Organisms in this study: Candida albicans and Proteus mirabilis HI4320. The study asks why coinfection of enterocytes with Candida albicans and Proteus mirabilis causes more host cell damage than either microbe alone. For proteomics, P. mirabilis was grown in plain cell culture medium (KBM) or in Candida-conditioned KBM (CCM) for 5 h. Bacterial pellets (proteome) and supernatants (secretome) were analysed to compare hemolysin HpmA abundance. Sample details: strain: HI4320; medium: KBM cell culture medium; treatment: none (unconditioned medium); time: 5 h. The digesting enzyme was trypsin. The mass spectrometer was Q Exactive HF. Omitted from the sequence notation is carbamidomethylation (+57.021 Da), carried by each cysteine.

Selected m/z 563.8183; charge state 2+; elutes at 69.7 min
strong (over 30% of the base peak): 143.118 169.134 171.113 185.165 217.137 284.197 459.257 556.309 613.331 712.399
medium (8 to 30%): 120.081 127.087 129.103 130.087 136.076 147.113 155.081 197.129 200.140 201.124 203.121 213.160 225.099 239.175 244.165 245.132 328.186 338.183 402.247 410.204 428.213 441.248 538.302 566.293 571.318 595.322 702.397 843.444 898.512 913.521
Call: GILMVGPPGTGK [0.99]
Mods: none
Chemical formula: C50H87N13O14S
Calculated mass: 1125.6216 Da
Precursor mass error: +0.4 ppm
Explained intensity: 67%
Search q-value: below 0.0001
Source protein: ATP-dependent zinc metalloprotease FtsH (ftsH, B4F2B3)
Position in protein: 187-198
Taxon: Proteus mirabilis
Precursor neutral mass: 1125.622 Da
Annotated peaks: 127.09 [int GP-CO] | 129.10 [y1-H2O] | 130.09 [y1-NH3] | 143.12 [a2] | 147.11 [y1] | 155.08 [int GP] | 171.11 [b2] | 217.14 [int LM-CO] | 245.13 [int LM] | 284.20 [b3] | 410.20 [int PPGTG] | 441.25 [y5-H2O] | 459.26 [y5] | 538.30 [y6-H2O] | 556.31 [y6] | 595.32 [y7-H2O] | 613.33 [y7] | 712.40 [y8] | 843.44 [y9]